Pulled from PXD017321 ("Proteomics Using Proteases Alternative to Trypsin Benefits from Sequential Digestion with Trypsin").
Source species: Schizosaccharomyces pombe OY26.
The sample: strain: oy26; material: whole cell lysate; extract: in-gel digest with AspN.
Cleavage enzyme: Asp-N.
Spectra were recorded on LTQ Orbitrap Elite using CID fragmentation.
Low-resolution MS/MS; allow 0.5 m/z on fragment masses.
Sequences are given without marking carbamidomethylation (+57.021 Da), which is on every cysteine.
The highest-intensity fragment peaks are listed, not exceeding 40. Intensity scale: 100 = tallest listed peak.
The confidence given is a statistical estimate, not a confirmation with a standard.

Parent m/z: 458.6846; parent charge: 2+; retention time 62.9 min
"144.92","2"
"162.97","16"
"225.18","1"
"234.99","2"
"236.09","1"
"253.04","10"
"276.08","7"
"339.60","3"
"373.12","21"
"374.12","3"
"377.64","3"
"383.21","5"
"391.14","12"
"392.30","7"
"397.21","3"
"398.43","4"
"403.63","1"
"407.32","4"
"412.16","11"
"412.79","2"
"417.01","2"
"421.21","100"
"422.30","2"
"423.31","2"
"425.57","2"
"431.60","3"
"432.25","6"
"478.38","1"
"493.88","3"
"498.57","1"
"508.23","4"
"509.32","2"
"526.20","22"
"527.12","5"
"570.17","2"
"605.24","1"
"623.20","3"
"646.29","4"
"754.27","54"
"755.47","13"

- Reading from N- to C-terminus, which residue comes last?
  G, glycine.

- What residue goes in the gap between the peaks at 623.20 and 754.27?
  The gap comes to 131.07. The residue that fits is methionine (M), residue mass 131.04.

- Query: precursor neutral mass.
  Computed: 915.355 Da. Method: (m/z − 1.00728) × 2.

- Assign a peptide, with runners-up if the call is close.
  DHWSPMSG
Estimated probability: 99%
Other possibilities: none in contention

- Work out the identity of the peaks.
  y2 = 162.97; b2 = 253.04; y3-H2O = 276.08; y4-H2O = 373.12; y4-H2O+i = 374.12; b6²⁺ = 377.64; y4 = 391.14; b7-H2O²⁺ = 412.16; b3-H2O or b7²⁺ = 421.21; b4-H2O = 508.23; b4 = 526.20; b4+i = 527.12; b5-H2O = 605.24; b5 = 623.20; y6-H2O = 646.29; b6 = 754.27; b6+i = 755.47

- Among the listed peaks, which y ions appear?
  y2 and y4.

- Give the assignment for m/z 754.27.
  The annotation at m/z 754.27 is b6, which stands for the first 6 residues (DHWSPM), charge 1+.